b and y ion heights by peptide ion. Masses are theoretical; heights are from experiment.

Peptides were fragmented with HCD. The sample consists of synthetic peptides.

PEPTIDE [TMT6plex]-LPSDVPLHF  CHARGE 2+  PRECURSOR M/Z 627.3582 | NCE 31
(951.571,100%) (b7)
(642.366,68%) (b4)
(741.434,67%) (b5)
(303.145,49%) (y2)
(343.254,19%) (b1)
(513.282,19%) (y4)
(544.819,16%) (b8²⁺)
(838.487,14%) (b6)
(612.350,11%) (y5)
(911.462,11%) (y8)
(416.229,3%) (y3)
(257.145,2%) (y4²⁺)
(527.339,1%) (b3)

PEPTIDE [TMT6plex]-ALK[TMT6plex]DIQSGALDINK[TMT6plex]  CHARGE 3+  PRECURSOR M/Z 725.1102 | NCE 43
(443.792,100%) (b4²⁺)
(490.319,26%) (y2)
(376.276,25%) (y1)
(301.207,22%) (b1)
(603.403,22%) (y3)
(564.363,18%) (b6²⁺)
(636.390,16%) (b8²⁺)
(414.291,12%) (b2)
(718.430,12%) (y4)
(886.576,11%) (b4)
(500.334,10%) (b5²⁺)
(671.908,9%) (b9²⁺)
(785.964,9%) (b11²⁺)
(607.879,8%) (b7²⁺)
(728.450,8%) (b10²⁺)
(831.514,4%) (y5)
(1046.604,4%) (y8)
(959.572,3%) (y7)
(771.549,2%) (b3)
(902.551,2%) (y6)
(999.660,2%) (b5)
(1127.719,2%) (b6)
(1174.663,1%) (y9)
(1271.772,1%) (b8)

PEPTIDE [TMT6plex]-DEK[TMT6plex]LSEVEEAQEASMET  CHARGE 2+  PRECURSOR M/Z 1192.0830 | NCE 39
(759.409,100%) (b9²⁺)
(694.887,77%) (b8²⁺)
(794.927,51%) (b10²⁺)
(858.956,36%) (b11²⁺)
(345.197,24%) (b1)
(923.478,24%) (b12²⁺)
(1160.656,19%) (b6)
(831.498,15%) (b3)
(474.240,10%) (b2)
(958.996,9%) (b13²⁺)
(1388.767,9%) (b8)
(1517.810,9%) (b9)
(944.582,8%) (b4)
(1259.725,8%) (b7)
(1031.614,6%) (b5)
(1002.512,4%) (b14²⁺)
(1588.847,4%) (b10)
(120.066,3%) (y1)
(249.108,3%) (y2)
(380.149,3%) (y3)

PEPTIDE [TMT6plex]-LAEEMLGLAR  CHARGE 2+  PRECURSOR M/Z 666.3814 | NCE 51
(672.377,100%) (b4)
(175.119,94%) (y1)
(543.334,66%) (b3)
(343.254,52%) (b1)
(414.291,36%) (b2)
(803.417,28%) (b5)
(246.156,13%) (y2)
(416.262,9%) (y4)
(660.386,9%) (y6)
(789.429,6%) (y7)
(529.346,5%) (y5)
(973.523,5%) (b7)
(916.501,4%) (b6)
(359.240,3%) (y3)
(918.471,2%) (y8)
(989.508,2%) (y9)

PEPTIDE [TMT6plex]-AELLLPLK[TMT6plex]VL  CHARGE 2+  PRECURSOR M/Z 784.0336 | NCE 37
(656.418,100%) (b4)
(798.565,91%) (y5)
(769.502,76%) (b5)
(543.334,68%) (b3)
(430.250,59%) (b2)
(668.952,41%) (b8²⁺)
(911.649,29%) (y6)
(301.207,21%) (b1)
(718.486,18%) (b9²⁺)
(588.428,15%) (y3)
(979.639,7%) (b7)
(1024.733,7%) (y7)
(1137.817,7%) (y8)
(1266.860,7%) (y9)
(231.170,6%) (y2)
(569.412,6%) (y8²⁺)
(701.512,5%) (y4)

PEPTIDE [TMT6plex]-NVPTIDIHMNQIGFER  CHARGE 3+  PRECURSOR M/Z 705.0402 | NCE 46
(344.213,100%) (b1)
(443.282,82%) (b2)
(175.119,45%) (y1)
(869.493,21%) (b6)
(641.382,16%) (b4)
(508.251,9%) (y4)
(863.437,6%) (y7)
(994.477,6%) (y8)
(304.162,4%) (y2)
(621.336,4%) (y5)
(226.119,3%) (y3²⁺)
(540.334,3%) (b3)
(749.394,3%) (y6)
(754.466,3%) (b5)
(451.230,2%) (y3)
(982.577,2%) (b7)
(311.171,1%) (y5²⁺)
(1131.536,1%) (y9)

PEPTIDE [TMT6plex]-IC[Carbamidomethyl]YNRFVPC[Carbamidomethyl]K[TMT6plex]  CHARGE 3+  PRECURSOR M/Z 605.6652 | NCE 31
(633.359,100%) (y3)
(736.871,43%) (y9²⁺)
(317.183,29%) (y3²⁺)
(376.276,29%) (y1)
(468.750,29%) (b5²⁺)
(575.324,29%) (y7²⁺)
(591.818,29%) (b7²⁺)
(343.254,14%) (b1)
(879.496,14%) (y5)

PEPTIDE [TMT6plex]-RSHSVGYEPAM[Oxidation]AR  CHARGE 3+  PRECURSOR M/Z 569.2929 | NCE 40
(573.299,100%) (b8²⁺)
(427.246,56%) (b6²⁺)
(175.119,52%) (y1)
(508.777,52%) (b7²⁺)
(349.201,39%) (b4²⁺)
(621.825,31%) (b9²⁺)
(657.344,30%) (b10²⁺)
(246.156,26%) (y2)
(561.281,19%) (y5)
(305.685,16%) (b3²⁺)
(398.735,16%) (b5²⁺)
(1145.590,14%) (b8)
(853.484,12%) (b6)
(910.409,9%) (y8)
(281.144,6%) (y5²⁺)
(386.271,6%) (b1)
(610.362,6%) (b3)
(237.155,5%) (b2²⁺)
(1016.547,5%) (b7)
(473.303,4%) (b2)
(697.394,4%) (b4)
(796.463,4%) (b5)
(193.639,3%) (b1²⁺)
(393.191,3%) (y3)
(464.229,3%) (y4)

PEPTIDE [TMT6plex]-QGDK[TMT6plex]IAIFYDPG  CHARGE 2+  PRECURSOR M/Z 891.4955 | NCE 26
(805.453,100%) (b10²⁺)
(666.408,10%) (b8²⁺)
(747.940,10%) (b9²⁺)
(592.874,8%) (b7²⁺)
(173.092,4%) (y2)
(530.277,3%) (b3)
(536.332,3%) (b6²⁺)
(1184.740,2%) (b7)
(1252.714,2%) (y9)
(1609.899,2%) (b10)
(288.119,1%) (y3)
(853.980,1%) (b11²⁺)
(1071.656,1%) (b6)
(1331.809,1%) (b8)
(1494.872,1%) (b9)

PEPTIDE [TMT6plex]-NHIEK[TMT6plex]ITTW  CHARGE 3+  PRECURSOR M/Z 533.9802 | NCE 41
(481.272,100%) (b2)
(344.213,36%) (b1)
(540.832,29%) (b5²⁺)
(362.203,18%) (b4²⁺)
(241.140,16%) (b2²⁺)
(205.097,12%) (y1)
(723.399,11%) (b4)
(297.682,8%) (b3²⁺)
(594.356,8%) (b3)
(306.145,7%) (y2)
(597.374,5%) (b6²⁺)
(647.898,2%) (b7²⁺)
(877.534,2%) (y5)
(1006.577,2%) (y6)
(1119.661,1%) (y7)